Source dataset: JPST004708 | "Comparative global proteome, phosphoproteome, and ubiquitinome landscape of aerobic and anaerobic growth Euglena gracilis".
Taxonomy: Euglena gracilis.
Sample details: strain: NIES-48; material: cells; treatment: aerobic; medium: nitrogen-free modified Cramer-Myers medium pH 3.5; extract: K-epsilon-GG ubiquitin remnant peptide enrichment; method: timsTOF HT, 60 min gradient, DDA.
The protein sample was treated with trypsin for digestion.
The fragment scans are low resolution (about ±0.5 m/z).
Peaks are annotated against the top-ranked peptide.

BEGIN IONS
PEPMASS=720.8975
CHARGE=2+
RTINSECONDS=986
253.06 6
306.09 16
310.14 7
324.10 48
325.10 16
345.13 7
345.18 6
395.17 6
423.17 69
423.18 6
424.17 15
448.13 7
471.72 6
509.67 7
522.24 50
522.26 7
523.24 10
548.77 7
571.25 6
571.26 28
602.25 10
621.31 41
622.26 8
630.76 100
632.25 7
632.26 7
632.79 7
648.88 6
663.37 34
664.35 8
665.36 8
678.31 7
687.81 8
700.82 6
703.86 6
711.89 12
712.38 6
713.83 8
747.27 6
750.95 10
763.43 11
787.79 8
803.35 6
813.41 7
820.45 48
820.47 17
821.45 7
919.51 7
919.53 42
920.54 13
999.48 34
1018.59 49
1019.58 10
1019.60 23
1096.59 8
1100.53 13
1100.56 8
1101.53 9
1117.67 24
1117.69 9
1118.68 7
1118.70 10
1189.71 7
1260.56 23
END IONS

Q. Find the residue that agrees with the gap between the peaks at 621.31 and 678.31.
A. Gap of 57.00 observed, consistent with residue mass 57.02 for glycine (G).

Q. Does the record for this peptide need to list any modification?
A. No, none to report.

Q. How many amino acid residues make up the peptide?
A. The peptide is 13 residues long.

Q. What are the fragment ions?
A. 345.13 y3, 664.35 y5, 763.43 y6, 820.45 y7, 919.53 y8, 1018.59 y9, 1117.67 y10, 663.37 y12^2, 253.06 b2, 324.10 b3, 423.17 b4, 522.24 b5, 621.31 b6, 678.31 b7, 1096.59 b10, 548.77 b10^2, 803.35 y7-NH3, 1100.56 y10-NH3, 306.09 b3-H2O, 395.17 a4, 711.89 precursor-H2O^2, 622.26 b6+i, 920.54 y8+i, 1019.58 y9+i

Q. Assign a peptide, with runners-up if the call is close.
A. DHAVVVGVYRPTK
Reliability: high

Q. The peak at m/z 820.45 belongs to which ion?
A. The m/z 820.45 peak is y7, meaning the last 7 residues (GVYRPTK), charge 1+.

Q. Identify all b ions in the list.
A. b2, b3, b4, b5, b6, b7 and b10.

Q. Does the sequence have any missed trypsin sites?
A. Zero.

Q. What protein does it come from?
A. rRNA 2'-O-methyltransferase fibrillarin (Nop1p, Q9ZSE3), residues 266 to 278.